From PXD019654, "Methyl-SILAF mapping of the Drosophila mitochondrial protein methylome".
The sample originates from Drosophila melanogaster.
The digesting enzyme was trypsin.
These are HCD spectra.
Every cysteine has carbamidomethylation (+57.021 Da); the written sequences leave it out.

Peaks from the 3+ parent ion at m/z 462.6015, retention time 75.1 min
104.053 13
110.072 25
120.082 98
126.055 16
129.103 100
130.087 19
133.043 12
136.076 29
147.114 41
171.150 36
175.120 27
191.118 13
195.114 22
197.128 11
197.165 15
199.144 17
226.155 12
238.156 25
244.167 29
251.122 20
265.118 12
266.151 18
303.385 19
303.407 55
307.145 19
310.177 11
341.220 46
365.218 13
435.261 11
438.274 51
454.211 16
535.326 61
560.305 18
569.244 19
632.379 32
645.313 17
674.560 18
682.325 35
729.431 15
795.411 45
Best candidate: VVYTPPPPPPPPK
Probability correct: 99%
Error: +5.2 ppm
Cleavages seen: 9 of 12
From protein: Uncharacterized protein (Dmel\CG32241, Q8IRB3)
Taxon: Drosophila melanogaster
Observed mass: 1384.783 Da
Order taken from the database: Y3-P5
Labelled peaks: y1-H2O at 129.103 | y5 at 535.326 | y4 at 438.274 | y3 at 341.220 | y1 at 147.114 | a2 at 171.150 | y6 at 632.379 | y2 at 244.167 | imm Y at 136.076 | y1-NH3 at 130.087 | b5 at 560.305 | b2 at 199.144 | y7 at 729.431 | y7++ at 365.218 | y2-H2O at 226.155